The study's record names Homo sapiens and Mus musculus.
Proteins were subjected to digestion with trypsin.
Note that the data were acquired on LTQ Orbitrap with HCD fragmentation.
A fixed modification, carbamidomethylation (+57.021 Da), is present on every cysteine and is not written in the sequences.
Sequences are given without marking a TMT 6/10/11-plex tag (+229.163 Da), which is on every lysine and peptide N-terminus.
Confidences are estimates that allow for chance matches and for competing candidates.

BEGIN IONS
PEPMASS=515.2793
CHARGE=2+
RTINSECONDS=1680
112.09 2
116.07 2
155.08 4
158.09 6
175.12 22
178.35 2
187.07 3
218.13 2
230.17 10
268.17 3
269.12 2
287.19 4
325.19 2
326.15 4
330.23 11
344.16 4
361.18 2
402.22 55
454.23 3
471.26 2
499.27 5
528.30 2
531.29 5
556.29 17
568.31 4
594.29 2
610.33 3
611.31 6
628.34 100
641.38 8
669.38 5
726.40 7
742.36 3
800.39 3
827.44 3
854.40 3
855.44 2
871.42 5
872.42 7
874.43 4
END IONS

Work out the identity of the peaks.
175.12 y1 +R | 361.18 y3 +GE | 531.29 y5 +GL | 628.34 y6 +P | 287.19 b1 +G | 402.22 b2 +D | 499.27 b3 +P | 556.29 b4 +G | 669.38 b5 +L | 726.40 b6 +G | 855.44 b7 +E | 158.09 y1-NH3 | 344.16 y3-NH3 | 610.33 y6-H2O | 611.31 y6-NH3 | 528.30 a4 | 641.38 a5 | 827.44 a7 | 155.08 internal-PG | 187.07 internal-GE | 268.17 internal-PGL | 325.19 internal-PGLG | 454.23 internal-PGLGE | 112.09 R-NH3 immonium | 230.17 tag ion

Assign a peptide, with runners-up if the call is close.
GDPGLGER
Match confidence: 99%

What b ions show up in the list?
b1, b2, b3, b4, b5, b6 and b7.

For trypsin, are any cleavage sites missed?
Count: 0.

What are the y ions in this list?
y1, y3, y5 and y6.